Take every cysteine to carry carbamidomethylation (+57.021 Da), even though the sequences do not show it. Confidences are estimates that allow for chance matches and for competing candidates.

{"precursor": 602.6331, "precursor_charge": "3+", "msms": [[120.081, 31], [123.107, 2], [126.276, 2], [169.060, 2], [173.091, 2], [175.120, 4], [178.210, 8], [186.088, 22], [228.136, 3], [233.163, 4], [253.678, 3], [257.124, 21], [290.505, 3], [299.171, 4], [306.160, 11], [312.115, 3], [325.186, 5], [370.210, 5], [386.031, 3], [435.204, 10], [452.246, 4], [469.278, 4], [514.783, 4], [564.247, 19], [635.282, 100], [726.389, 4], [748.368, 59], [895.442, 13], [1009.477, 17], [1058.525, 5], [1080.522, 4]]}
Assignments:
120.08: Imm-F
169.06: b2-NH3
175.12: y1
186.09: b2
228.14: internal VQ
257.12: b3
299.17: internal NAL
306.16: y2
370.21: b4
435.20: y3
452.25: b5-NH3
469.28: b5
564.25: y4
635.28: y5
726.39: b7
748.37: y6
895.44: y7
1009.48: y8
1058.53: b10
1080.52: y9
Sequence: ANALVQEANFLAEEMR, probability 0.99
PTMs: none
Elemental formula: C77H124N22O26S
Cleavages seen: 13 of 15
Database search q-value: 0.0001
Precursor neutral mass: 1804.877 Da
Residues the ladder does not order: A1-N2, Q6-E7

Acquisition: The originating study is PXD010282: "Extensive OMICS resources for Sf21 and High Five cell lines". Species in the dataset: Spodoptera frugiperda and Trichoplusia ni. enzyme=trypsin. Where isotope peaks gave a fragment's charge, it was converted to its singly charged m/z.